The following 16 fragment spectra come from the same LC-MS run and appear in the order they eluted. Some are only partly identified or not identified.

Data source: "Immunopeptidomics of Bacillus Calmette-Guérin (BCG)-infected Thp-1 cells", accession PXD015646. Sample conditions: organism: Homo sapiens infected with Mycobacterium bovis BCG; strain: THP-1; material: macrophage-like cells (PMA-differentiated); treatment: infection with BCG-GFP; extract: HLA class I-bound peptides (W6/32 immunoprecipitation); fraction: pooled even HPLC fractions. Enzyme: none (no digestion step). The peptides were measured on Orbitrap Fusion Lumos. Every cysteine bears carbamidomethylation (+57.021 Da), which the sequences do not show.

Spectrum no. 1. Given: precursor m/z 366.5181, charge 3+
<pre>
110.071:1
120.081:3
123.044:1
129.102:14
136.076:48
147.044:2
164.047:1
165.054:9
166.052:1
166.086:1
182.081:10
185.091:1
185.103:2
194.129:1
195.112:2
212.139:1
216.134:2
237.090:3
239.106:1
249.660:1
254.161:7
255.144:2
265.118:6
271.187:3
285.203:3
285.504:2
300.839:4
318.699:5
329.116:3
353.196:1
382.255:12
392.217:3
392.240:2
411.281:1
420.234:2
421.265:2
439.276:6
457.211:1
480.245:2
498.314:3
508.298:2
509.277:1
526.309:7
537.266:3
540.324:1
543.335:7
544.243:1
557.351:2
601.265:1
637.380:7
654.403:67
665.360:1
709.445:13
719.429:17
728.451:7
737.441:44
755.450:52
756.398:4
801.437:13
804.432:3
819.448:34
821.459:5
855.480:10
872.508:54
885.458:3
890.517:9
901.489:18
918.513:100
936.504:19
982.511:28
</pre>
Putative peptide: DPRKGSKM[Oxidation]Y (probable)
Intensity explained: 30%
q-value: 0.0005
Precursor neutral mass: 1096.532 Da
Peaks accounted for:
- 918.513: y8-CH4SO
- 136.076: imm Y
- 982.511: y8
- 182.081: y1
- 265.118: y2-CH4SO
- 821.459: y7-CH4SO
- 885.458: y7
- 537.266: y5-CH4SO
- 329.116: y2
- 480.245: y4-CH4SO
- 665.360: y6-CH4SO
- 601.265: y5
- 544.243: y4
- 185.091: a2
- 457.211: y3

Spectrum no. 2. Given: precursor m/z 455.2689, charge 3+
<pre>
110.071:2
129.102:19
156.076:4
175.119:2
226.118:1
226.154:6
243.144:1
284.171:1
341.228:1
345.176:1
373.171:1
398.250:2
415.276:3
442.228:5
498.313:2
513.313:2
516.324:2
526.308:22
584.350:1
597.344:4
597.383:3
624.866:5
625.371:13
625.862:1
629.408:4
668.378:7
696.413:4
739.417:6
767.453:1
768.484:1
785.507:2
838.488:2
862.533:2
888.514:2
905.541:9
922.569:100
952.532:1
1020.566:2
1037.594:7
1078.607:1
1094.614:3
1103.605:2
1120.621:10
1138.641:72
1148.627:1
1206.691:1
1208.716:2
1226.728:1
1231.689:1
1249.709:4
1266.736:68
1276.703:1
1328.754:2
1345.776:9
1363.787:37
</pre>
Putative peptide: PKTDHRLGKVGR (secure)
Intensity explained: 72%
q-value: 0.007
Precursor neutral mass: 1362.785 Da
Peaks accounted for:
- 922.569: y8
- 1138.641: y10
- 1266.736: y11
- 1363.787: precursor
- 1120.621: y10-H2O
- 905.541: y8-NH3
- 1037.594: y9
- 226.154: b2
- 624.866: y11-H2O²⁺
- 442.228: b4
- 629.408: y6
- 1249.709: y11-NH3
- 516.324: y5
- 110.071: imm H
- 1020.566: y9-NH3
- 175.119: y1
- 785.507: y7
- 768.484: y7-NH3
- 345.176: internal-KTD

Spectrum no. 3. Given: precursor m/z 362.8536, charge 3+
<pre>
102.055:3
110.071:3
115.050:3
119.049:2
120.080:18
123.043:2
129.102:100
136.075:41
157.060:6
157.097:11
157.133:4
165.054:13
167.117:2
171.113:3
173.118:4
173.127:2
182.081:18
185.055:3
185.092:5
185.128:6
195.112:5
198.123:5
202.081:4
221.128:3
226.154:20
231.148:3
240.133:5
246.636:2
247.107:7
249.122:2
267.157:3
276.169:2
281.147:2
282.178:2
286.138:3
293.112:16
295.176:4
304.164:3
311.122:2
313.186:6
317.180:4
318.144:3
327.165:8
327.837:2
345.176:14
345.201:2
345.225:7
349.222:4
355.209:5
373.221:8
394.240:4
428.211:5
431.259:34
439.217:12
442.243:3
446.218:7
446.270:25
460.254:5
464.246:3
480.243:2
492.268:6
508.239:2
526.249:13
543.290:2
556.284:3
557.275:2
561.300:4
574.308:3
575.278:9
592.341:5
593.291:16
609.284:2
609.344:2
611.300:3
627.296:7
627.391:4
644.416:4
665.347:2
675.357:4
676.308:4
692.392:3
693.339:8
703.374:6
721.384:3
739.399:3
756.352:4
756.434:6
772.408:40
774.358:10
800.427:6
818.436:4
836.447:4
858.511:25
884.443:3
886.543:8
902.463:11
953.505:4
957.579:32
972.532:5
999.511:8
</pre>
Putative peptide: SPKFTSKEY (secure)
Intensity explained: 31%
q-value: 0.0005
Precursor neutral mass: 1085.539 Da
Peaks accounted for:
- 136.075: imm Y
- 182.081: y1
- 120.080: imm F
- 293.112: y2-H2O
- 345.176: internal-SKE
- 526.249: y4
- 439.217: y3
- 902.463: y7
- 157.097: b3²⁺
- 774.358: y6
- 999.511: y8
- 327.165: internal-SKE-H2O
- 373.221: internal-PKF
- 627.296: y5
- 313.186: b3
- 185.092: b2
- 460.254: b4
- 317.180: internal-TSK
- 295.176: b3-H2O
- 756.352: y6-H2O
- 561.300: b5
- 442.243: b4-H2O
- 102.055: imm E
- 884.443: y7-H2O
- 464.246: internal-KFTS
- 508.239: y4-H2O
- 609.284: y5-H2O
- 543.290: b5-H2O
- 311.122: y2

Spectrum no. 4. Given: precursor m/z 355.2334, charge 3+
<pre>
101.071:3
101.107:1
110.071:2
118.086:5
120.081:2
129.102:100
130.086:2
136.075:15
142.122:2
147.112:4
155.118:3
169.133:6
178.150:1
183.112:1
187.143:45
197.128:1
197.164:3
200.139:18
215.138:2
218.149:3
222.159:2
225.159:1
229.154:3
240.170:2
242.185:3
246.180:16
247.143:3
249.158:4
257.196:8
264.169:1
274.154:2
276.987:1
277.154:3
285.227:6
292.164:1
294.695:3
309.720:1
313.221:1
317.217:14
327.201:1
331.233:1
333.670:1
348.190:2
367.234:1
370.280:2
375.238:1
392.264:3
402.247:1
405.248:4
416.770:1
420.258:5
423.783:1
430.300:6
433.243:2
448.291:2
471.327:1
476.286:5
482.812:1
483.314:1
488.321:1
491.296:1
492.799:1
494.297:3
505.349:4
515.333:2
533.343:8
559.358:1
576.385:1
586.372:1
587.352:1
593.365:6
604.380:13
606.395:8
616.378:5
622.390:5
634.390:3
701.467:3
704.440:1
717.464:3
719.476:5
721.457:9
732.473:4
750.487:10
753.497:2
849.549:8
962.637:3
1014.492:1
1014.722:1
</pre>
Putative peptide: TLKKYIAKV (secure)
Intensity explained: 40%
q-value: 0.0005
Precursor neutral mass: 1062.678 Da
Peaks accounted for:
- 187.143: a2
- 246.180: y2
- 136.075: imm Y
- 317.217: y3
- 721.457: y6
- 849.549: y7
- 606.395: a5
- 533.343: internal-LKKY
- 593.365: y5
- 430.300: y4
- 476.286: internal-KYIA
- 118.086: y1
- 420.258: internal-KKY
- 616.378: b5-H2O
- 405.248: internal-KYI
- 634.390: b5
- 962.637: y8
- 229.154: y2-NH3
- 215.138: b2
- 348.190: internal-YIA
- 370.280: internal-LKK
- 416.770: y7-NH3²⁺
- 197.128: b2-H2O
- 471.327: b4
- 313.221: internal-IAK
- 101.107: imm K

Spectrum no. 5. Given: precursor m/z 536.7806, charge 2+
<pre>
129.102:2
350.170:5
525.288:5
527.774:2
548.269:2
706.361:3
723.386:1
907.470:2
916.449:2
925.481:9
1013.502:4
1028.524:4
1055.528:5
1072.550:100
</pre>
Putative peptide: RPRDPTPSF (probable)
Intensity explained: 84%
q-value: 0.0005
Precursor neutral mass: 1071.547 Da
Peaks accounted for:
- 1072.550: precursor
- 525.288: b4
- 350.170: y3
- 706.361: b6-NH3
- 548.269: y5
- 916.449: y8
- 527.774: precursor-H2O²⁺
- 907.470: b8
- 723.386: b6

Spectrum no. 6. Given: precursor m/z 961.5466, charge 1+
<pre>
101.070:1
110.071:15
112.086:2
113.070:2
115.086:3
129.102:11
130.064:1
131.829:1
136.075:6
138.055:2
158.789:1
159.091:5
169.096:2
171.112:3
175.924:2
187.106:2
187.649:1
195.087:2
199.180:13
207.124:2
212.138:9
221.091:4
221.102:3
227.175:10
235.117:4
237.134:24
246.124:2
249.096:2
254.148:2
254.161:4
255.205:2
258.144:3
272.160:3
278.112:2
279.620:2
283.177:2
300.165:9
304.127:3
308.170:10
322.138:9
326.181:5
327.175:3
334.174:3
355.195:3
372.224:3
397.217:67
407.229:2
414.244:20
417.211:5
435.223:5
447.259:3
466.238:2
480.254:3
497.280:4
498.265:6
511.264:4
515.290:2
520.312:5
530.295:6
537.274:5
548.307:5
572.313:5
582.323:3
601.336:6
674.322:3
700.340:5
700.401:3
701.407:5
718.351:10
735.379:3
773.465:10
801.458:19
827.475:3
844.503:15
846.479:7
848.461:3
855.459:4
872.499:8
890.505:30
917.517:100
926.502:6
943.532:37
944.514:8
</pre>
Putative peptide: LIYGTPRAA (secure)
Intensity explained: 45%
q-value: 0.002
Precursor neutral mass: 960.539 Da
Peaks accounted for:
- 397.217: y4-NH3
- 943.532: precursor-H2O
- 414.244: y4
- 801.458: b7
- 844.503: a8
- 199.180: a2
- 718.351: y7-NH3
- 773.465: a7
- 227.175: b2
- 322.138: internal-YGT
- 944.514: precursor-NH3
- 872.499: b8
- 136.075: imm Y
- 530.295: b5-H2O
- 498.265: y5-NH3
- 572.313: y6
- 520.312: a5
- 548.307: b5
- 435.223: internal-IYGT
- 497.280: y5-H2O
- 304.127: internal-YGT-H2O
- 447.259: b4
- 735.379: y7
- 848.461: y8
- 334.174: internal-IYG
- 515.290: y5
- 112.086: imm R-NH3

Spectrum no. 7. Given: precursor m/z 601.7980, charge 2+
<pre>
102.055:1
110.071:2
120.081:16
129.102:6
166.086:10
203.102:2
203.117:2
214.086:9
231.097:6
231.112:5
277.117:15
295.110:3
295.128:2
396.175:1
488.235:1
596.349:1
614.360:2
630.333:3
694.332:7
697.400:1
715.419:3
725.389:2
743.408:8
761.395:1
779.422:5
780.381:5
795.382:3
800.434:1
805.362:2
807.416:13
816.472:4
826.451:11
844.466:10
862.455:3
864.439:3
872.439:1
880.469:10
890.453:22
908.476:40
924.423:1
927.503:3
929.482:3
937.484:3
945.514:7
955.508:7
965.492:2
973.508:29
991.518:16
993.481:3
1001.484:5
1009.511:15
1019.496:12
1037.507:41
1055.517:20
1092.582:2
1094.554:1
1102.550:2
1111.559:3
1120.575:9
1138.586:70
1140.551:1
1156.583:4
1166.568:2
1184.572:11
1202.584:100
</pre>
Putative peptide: FM[Oxidation]KRDLTEF (secure)
Intensity explained: 57%
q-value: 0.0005
Precursor neutral mass: 1201.581 Da
Peaks accounted for:
- 1202.584: precursor
- 1037.507: b8
- 973.508: b8-CH4SO
- 890.453: b7-H2O
- 1055.517: y8
- 120.081: imm F
- 991.518: y8-CH4SO
- 277.117: y2-H2O
- 1009.511: a8
- 807.416: b6
- 1019.496: b8-H2O
- 166.086: y1
- 844.466: b7-CH4SO
- 694.332: b5
- 231.112: b2-CH4SO
- 780.381: y6
- 779.422: a6
- 295.110: b2
- 630.333: b5-CH4SO
- 295.128: y2
- 102.055: imm E
- 396.175: y3

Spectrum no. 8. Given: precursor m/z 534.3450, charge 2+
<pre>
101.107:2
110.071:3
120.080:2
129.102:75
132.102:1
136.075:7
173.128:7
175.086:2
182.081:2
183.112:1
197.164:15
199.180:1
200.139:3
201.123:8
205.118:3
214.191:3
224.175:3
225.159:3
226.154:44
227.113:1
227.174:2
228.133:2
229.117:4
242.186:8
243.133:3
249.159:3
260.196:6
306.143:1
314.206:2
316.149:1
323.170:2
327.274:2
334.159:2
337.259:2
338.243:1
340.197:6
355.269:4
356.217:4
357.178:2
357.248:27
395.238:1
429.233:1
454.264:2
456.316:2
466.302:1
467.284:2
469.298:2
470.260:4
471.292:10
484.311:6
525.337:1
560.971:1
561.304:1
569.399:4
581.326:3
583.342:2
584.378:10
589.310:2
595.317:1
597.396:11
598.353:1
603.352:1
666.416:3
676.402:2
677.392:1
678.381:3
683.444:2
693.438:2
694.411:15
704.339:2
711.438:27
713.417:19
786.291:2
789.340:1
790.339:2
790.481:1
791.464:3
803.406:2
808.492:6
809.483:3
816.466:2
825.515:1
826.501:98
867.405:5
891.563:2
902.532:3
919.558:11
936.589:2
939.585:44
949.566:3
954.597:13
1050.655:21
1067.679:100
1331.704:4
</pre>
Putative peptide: KILEINPKL (secure)
Intensity explained: 69%
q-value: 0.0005
Precursor neutral mass: 1066.675 Da
Peaks accounted for:
- 1067.679: precursor
- 826.501: y7
- 939.585: y8
- 226.154: internal-PK
- 357.248: y3
- 711.438: b6
- 713.417: y6
- 694.411: b6-NH3
- 597.396: b5
- 919.558: b8-NH3
- 584.378: y5
- 471.292: y4
- 242.186: b2
- 808.492: b7
- 484.311: b4
- 260.196: y2
- 340.197: internal-NPK
- 470.260: internal-LEIN
- 569.399: a5
- 355.269: b3
- 356.217: internal-ILE
- 243.133: internal-LE
- 225.159: b2-NH3
- 214.191: a2
- 791.464: b7-NH3
- 200.139: internal-IN-CO
- 224.175: b2-H2O
- 469.298: internal-ILEI
- 101.107: a1
- 327.274: a3
- 683.444: a6
- 228.133: internal-IN
- 467.284: b4-NH3
- 456.316: a4
- 454.264: y4-NH3
- 936.589: b8
- 337.259: b3-H2O
- 357.178: internal-EIN
- 227.174: internal-IL
- 338.243: b3-NH3
- 132.102: y1
- 466.302: b4-H2O
- 525.337: precursor-H2O²⁺
- 199.180: internal-IL-CO
- 790.481: b7-H2O

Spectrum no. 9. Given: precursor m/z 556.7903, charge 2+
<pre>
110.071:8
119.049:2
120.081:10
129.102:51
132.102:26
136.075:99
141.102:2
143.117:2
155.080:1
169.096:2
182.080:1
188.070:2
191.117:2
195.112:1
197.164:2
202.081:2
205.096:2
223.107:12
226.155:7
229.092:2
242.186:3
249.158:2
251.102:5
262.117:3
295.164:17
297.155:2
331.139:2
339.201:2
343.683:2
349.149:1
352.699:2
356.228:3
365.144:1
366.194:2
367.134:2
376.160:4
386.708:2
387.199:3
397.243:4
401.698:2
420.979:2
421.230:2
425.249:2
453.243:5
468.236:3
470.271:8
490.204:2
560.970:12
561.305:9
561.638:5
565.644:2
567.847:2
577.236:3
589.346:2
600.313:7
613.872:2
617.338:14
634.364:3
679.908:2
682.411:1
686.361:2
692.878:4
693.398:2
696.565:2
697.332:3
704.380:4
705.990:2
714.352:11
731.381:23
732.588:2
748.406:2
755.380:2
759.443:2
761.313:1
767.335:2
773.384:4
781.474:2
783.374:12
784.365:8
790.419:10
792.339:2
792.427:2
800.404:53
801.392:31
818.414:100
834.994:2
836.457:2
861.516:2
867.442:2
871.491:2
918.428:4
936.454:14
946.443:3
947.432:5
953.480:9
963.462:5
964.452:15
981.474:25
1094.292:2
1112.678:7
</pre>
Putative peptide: KLNNFNSYL (secure)
Intensity explained: 67%
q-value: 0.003
Precursor neutral mass: 1111.566 Da
Peaks accounted for:
- 818.414: b7
- 136.075: imm Y
- 800.404: b7-H2O
- 801.392: b7-NH3
- 132.102: y1
- 981.474: b8
- 731.381: b6
- 295.164: y2
- 964.452: b8-NH3
- 617.338: b5
- 223.107: internal-SY-CO
- 714.352: b6-NH3
- 120.081: imm F
- 790.419: a7
- 953.480: a8
- 470.271: b4
- 600.313: b5-NH3
- 453.243: b4-NH3
- 963.462: b8-H2O
- 251.102: internal-SY
- 376.160: internal-NNF
- 356.228: b3
- 242.186: b2
- 262.117: internal-NF
- 490.204: internal-NNFN
- 229.092: internal-NN
- 366.194: b6²⁺
- 589.346: a5
- 339.201: b3-NH3
- 331.139: internal-FNS-H2O
- 202.081: internal-NS
- 365.144: internal-NSY
- 349.149: internal-FNS

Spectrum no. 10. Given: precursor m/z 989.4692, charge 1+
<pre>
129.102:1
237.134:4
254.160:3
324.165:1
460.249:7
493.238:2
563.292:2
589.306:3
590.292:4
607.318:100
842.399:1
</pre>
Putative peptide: [Gln->pyro-Glu]-QGVDPRSTF (uncertain)
Precursor neutral mass: 988.462 Da
Peaks accounted for:
- 607.318: y5
- 590.292: y5-NH3
- 589.306: y5-H2O
- 254.160: internal-PR
- 493.238: y4-NH3

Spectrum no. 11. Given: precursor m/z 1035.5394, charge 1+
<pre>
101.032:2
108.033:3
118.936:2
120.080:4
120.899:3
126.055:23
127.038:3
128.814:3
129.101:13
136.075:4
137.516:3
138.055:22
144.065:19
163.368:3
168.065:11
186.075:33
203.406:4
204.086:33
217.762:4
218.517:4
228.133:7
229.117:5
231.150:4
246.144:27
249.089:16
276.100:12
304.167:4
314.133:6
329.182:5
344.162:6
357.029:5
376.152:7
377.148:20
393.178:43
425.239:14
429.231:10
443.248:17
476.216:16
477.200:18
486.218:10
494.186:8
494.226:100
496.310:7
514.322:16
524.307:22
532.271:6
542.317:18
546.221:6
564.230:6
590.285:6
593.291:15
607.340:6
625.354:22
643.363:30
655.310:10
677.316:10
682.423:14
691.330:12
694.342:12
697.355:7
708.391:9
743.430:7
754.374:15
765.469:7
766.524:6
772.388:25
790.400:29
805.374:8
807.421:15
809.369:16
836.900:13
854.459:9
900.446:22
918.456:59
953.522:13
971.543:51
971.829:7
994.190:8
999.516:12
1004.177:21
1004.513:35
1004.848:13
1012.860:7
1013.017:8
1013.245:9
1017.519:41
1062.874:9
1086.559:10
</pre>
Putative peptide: LLDTVTM[Oxidation]QV (secure)
Intensity explained: 56%
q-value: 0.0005
Precursor neutral mass: 1034.532 Da
Peaks accounted for:
- 494.226: y4
- 918.456: b8
- 971.543: precursor-CH4SO
- 393.178: y3
- 1017.519: precursor-H2O
- 643.363: b6
- 790.400: b7
- 246.144: y2
- 772.388: b7-H2O
- 900.446: b8-H2O
- 524.307: b5-H2O
- 625.354: b6-H2O
- 377.148: internal-TM[Oxidation]Q
- 542.317: b5
- 477.200: y4-NH3
- 443.248: b4
- 476.216: y4-H2O
- 249.089: internal-TM[Oxidation]
- 514.322: a5
- 809.369: y7
- 593.291: y5
- 425.239: b4-H2O
- 276.100: internal-M[Oxidation]Q
- 694.342: y6
- 677.316: y6-NH3
- 429.231: internal-LDTV
- 854.459: b8-CH4SO
- 228.133: y2-H2O
- 329.182: y3-CH4SO
- 229.117: internal-LD

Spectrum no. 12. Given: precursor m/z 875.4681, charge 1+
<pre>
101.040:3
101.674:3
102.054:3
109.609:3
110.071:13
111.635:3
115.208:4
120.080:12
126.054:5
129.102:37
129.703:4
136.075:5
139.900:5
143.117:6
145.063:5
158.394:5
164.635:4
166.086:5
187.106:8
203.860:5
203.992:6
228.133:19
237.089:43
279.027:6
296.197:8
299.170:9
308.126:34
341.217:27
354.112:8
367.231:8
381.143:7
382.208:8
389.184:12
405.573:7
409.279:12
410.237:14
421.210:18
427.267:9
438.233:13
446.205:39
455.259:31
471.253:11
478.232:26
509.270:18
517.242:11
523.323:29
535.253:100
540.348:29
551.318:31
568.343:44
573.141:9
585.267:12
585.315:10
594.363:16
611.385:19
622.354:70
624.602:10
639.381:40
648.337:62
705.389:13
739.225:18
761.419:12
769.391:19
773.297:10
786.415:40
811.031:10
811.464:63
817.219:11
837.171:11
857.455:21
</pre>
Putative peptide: NLIGGLAM[Oxidation]A (secure)
Intensity explained: 64%
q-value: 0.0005
Precursor neutral mass: 874.461 Da
Peaks accounted for:
- 535.253: y6
- 622.354: b7-NH3
- 811.464: precursor-CH4SO
- 648.337: y7
- 568.343: b6
- 237.089: y2
- 786.415: b8
- 639.381: b7
- 308.126: y3
- 551.318: b6-NH3
- 455.259: b5
- 540.348: a6
- 341.217: b3
- 478.232: y5
- 857.455: precursor-H2O
- 611.385: a7
- 769.391: b8-NH3
- 228.133: b2
- 421.210: y4
- 438.233: b5-NH3
- 761.419: y8
- 389.184: internal-GLAM[Oxidation]
- 471.253: y6-CH4SO
- 427.267: a5
- 299.170: internal-GGLA

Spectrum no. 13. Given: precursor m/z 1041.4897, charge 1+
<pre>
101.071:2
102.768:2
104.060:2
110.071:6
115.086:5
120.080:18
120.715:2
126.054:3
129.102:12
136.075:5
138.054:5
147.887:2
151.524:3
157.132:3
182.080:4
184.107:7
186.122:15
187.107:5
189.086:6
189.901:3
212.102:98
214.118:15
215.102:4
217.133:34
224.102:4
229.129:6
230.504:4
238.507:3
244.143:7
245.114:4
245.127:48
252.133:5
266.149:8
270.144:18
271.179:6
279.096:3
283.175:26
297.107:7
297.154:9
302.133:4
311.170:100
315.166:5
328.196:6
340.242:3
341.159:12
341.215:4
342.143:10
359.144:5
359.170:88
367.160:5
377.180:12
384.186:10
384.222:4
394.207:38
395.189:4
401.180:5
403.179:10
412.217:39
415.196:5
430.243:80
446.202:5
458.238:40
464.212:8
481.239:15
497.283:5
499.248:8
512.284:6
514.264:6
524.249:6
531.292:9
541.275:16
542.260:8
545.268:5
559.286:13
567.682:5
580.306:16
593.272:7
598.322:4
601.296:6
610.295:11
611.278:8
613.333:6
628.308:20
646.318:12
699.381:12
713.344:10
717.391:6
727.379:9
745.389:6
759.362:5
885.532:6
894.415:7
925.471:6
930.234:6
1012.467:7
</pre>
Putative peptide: FPNVTSVDY (secure)
Intensity explained: 51%
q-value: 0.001
Precursor neutral mass: 1040.482 Da
Peaks accounted for:
- 311.170: internal-PNV
- 359.170: b3
- 430.243: a4
- 245.127: b2
- 458.238: b4
- 412.217: internal-PNVT
- 217.133: a2
- 628.308: b6-H2O
- 120.080: imm F
- 541.275: b5-H2O
- 559.286: b5
- 646.318: b6
- 403.179: internal-TSVD
- 531.292: a5
- 297.154: internal-NVT-H2O
- 727.379: b7-H2O
- 542.260: b5-NH3
- 499.248: internal-PNVTS
- 894.415: y8
- 297.107: y2
- 717.391: a7
- 745.389: b7
- 315.166: internal-NVT
- 136.075: imm Y
- 302.133: internal-SVD
- 182.080: y1
- 279.096: y2-H2O

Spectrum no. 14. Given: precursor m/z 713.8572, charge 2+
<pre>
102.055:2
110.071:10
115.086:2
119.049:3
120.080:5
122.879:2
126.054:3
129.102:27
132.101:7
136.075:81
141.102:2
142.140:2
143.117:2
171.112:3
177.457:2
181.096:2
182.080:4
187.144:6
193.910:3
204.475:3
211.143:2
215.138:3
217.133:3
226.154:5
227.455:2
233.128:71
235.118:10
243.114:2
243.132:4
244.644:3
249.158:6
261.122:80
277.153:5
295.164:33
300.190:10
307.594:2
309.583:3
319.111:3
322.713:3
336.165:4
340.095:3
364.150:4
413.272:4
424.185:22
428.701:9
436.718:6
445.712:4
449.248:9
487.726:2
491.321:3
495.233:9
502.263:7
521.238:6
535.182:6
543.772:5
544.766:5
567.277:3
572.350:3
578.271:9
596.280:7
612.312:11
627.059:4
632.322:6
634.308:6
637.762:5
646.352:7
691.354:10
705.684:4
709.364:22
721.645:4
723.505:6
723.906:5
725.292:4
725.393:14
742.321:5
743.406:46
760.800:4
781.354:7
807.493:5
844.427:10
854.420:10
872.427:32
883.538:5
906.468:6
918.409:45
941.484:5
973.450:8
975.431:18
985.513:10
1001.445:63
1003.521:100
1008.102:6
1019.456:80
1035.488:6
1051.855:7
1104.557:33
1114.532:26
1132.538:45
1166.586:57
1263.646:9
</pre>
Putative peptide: YPYPYPHTLYL (secure)
Intensity explained: 71%
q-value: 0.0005
Precursor neutral mass: 1425.700 Da
Peaks accounted for:
- 1003.521: y8
- 136.075: imm Y
- 261.122: b2
- 1019.456: b8
- 233.128: a2
- 1001.445: b8-H2O
- 1166.586: y9
- 743.406: y6
- 1132.538: b9
- 918.409: b7
- 295.164: y2
- 1114.532: b9-H2O
- 424.185: b3
- 709.364: internal-PYPHTL
- 725.393: y6-H2O
- 612.312: internal-PHTLY
- 235.118: internal-PH
- 110.071: imm H
- 985.513: y8-H2O
- 495.233: internal-PYPH
- 1263.646: y10
- 449.248: internal-PHTL
- 596.280: internal-PYPHT
- 646.352: y5
- 781.354: b6
- 502.263: y8²⁺
- 132.101: y1
- 521.238: b4
- 187.144: internal-TL-CO
- 632.322: y10²⁺
- 906.468: y7
- 277.153: y2-H2O
- 336.165: internal-PHT
- 215.138: internal-TL
- 243.114: b2-H2O

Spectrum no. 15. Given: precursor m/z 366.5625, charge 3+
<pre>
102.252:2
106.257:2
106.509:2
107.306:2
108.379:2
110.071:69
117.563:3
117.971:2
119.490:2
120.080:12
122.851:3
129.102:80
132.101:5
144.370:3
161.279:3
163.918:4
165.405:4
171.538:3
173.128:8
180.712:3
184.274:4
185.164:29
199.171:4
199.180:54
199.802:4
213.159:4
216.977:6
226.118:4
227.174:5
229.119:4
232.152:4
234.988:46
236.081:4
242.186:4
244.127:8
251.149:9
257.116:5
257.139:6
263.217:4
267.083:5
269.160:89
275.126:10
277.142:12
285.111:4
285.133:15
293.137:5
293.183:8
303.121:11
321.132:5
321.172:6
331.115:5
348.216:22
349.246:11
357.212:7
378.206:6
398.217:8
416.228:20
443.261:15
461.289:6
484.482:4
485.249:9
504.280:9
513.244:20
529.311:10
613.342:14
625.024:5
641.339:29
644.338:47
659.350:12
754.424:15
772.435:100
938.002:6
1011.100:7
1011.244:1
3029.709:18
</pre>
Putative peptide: VLIKDLFHI (secure)
Intensity explained: 57%
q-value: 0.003
Precursor neutral mass: 1096.666 Da
Peaks accounted for:
- 772.435: y6
- 269.160: y2
- 110.071: imm H
- 199.180: internal-LI-CO
- 644.338: y5
- 185.164: a2
- 513.244: internal-DLFH
- 416.228: y3
- 754.424: y6-H2O
- 285.133: internal-FH
- 443.261: y7²⁺
- 120.080: imm F
- 529.311: y4
- 504.280: internal-KDLF
- 251.149: y2-H2O
- 398.217: y3-H2O
- 244.127: internal-KD
- 357.212: internal-IKD
- 257.139: internal-FH-CO
- 378.206: y6-NH3²⁺
- 227.174: internal-LI
- 132.101: y1
- 242.186: internal-IK
- 213.159: b2
- 229.119: internal-DL

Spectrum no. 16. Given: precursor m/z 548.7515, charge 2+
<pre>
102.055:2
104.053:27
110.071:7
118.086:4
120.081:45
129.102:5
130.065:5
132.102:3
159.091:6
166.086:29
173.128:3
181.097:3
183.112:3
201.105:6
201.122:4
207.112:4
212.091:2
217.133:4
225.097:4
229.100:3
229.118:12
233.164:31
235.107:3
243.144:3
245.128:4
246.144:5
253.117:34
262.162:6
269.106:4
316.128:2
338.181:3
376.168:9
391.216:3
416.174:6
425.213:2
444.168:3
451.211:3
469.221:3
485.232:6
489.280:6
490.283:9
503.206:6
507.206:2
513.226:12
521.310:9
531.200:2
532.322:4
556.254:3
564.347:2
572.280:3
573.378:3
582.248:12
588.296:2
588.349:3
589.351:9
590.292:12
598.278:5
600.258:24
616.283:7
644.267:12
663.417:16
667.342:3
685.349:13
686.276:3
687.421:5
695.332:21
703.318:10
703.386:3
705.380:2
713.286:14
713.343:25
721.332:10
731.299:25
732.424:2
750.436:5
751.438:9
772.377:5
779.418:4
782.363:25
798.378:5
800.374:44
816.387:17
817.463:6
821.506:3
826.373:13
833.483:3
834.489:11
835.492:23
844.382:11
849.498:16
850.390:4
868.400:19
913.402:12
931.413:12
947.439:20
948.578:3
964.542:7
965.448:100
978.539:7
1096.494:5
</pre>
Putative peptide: MPFMHSLSF (secure)
Intensity explained: 57%
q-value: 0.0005
Precursor neutral mass: 1095.488 Da
Peaks accounted for:
- 965.448: y8
- 120.081: imm F
- 253.117: y2
- 166.086: y1
- 104.053: imm M
- 731.299: b6
- 713.343: internal-PFMHSL
- 600.258: internal-PFMHS
- 947.439: y8-H2O
- 868.400: y7
- 816.387: a7
- 713.286: b6-H2O
- 826.373: b7-H2O
- 590.292: y5
- 913.402: b8-H2O
- 644.267: b5
- 513.226: internal-PFMH
- 931.413: b8
- 844.382: b7
- 703.318: y6-H2O
- 721.332: y6
- 376.168: b3
- 110.071: imm H
- 416.174: internal-FMH
- 201.105: a2
- 503.206: internal-FMHS
- 1096.494: precursor
- 201.122: internal-SL
- 217.133: internal-PF-CO
- 225.097: internal-HS
- 850.390: y7-H2O
- 269.106: internal-MH
- 245.128: internal-PF
- 338.181: internal-HSL
- 235.107: y2-H2O
- 183.112: internal-SL-H2O
- 229.100: b2
- 572.280: y5-H2O
- 173.128: internal-SL-CO
- 469.221: internal-MHSL
- 425.213: internal-HSLS
- 507.206: b4